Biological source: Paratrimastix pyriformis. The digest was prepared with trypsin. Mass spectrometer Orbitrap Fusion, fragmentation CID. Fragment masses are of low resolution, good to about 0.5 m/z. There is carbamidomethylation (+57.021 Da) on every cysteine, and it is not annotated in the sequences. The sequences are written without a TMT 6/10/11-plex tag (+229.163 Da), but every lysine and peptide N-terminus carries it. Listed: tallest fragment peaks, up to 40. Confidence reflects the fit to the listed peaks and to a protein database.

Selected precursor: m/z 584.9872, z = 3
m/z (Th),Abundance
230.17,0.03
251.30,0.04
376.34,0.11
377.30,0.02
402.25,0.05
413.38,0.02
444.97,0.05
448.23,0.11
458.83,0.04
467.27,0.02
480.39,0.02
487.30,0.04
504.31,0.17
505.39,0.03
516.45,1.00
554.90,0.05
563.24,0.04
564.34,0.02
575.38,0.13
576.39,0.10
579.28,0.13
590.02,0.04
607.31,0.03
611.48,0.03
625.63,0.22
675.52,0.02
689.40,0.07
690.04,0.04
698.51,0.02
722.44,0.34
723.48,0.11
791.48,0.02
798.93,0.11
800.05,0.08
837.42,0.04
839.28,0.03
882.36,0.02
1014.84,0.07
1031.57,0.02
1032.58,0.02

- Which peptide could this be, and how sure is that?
  RDAACIDFAQK
Certainty: 0.99
Alternative assignments: n/a

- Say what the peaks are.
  [(376.34, "y1"), (504.31, "y2"), (575.38, "y3"), (722.44, "y4"), (837.42, "y5"), (251.30, "b2++"), (402.25, "b5++"), (458.83, "b6++"), (1031.57, "b7"), (516.45, "b7++"), (590.02, "b8++"), (625.63, "b9++"), (689.40, "b10++"), (487.30, "y2-NH3"), (579.28, "p-H2O+++"), (377.30, "y1 isotope"), (505.39, "y2 isotope"), (723.48, "y4 isotope"), (1032.58, "b7 isotope")]

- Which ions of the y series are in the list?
  y1, y2, y3, y4 and y5.

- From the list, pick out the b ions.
  b2, b5, b6, b7, b8, b9 and b10.

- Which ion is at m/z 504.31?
  The peak at m/z 504.31 comes from y2, that is, the last 2 residues (QK), charge 1+.